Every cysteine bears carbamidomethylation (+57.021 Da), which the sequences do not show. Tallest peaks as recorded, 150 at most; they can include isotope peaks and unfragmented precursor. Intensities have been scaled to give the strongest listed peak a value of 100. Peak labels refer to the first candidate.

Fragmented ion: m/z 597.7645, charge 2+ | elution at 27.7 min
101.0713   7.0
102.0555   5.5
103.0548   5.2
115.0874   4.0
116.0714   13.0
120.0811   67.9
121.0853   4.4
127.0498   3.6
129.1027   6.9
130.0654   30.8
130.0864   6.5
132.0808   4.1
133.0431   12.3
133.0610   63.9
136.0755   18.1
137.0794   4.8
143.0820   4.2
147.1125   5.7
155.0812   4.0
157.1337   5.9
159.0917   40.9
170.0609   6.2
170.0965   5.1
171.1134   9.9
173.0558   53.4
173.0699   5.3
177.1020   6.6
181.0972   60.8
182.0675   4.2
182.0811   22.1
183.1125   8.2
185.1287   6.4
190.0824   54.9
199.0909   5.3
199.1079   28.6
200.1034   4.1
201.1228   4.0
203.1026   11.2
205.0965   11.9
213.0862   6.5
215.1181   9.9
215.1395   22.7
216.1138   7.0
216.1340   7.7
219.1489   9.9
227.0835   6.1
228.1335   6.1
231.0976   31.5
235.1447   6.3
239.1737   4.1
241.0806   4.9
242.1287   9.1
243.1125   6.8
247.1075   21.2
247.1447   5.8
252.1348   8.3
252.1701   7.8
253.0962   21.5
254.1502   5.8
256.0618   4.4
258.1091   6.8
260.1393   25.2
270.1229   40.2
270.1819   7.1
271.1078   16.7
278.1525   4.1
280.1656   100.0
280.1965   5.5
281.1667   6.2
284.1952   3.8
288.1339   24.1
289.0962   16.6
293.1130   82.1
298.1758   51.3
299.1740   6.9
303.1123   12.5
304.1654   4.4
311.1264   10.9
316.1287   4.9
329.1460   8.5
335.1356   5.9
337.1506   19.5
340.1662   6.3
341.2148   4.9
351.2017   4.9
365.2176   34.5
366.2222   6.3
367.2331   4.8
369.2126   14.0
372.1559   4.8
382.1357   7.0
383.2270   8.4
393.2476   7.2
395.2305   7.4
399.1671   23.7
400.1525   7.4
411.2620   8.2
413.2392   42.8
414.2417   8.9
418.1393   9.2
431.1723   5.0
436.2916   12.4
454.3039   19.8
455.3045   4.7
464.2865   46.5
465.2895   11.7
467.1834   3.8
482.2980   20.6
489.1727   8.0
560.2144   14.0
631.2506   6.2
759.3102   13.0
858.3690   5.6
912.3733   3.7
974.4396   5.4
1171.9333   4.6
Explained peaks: y1 (133.0610), y2 (190.0824), y3 (337.1506), b2 (143.0820), b3 (303.1123), b4 (431.1723), b5 (560.2144), b6 (631.2506), b7 (759.3102), y2-17 (173.0558), a2 (115.0874), imm(Q) (101.0713), imm(E) (102.0555), imm(F) (120.0811), imm(C(cam)) (133.0431), imm(F) M+1 (121.0853)
Proposed peptides:
- AACQEAQVFGN (99%)
Elemental formula: C49H75N15O18S | Theoretical neutral mass: 1193.5135 Da | Protein match: Acylglycerol kinase, mitochondrial (AGK, Q53H12)

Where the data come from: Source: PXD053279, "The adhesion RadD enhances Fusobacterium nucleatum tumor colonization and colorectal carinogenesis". Taxonomy: Homo sapiens. Conditions of this sample: strain: HCT116 (prey membrane proteins); material: streptavidin pull-down eluate; genotype: wild type F. nucleatum bait; treatment: bait: biotinylated F. nucleatum membrane proteins. Proteolysis was carried out with trypsin. Fragment spectra were generated by HCD and measured on Q Exactive HF.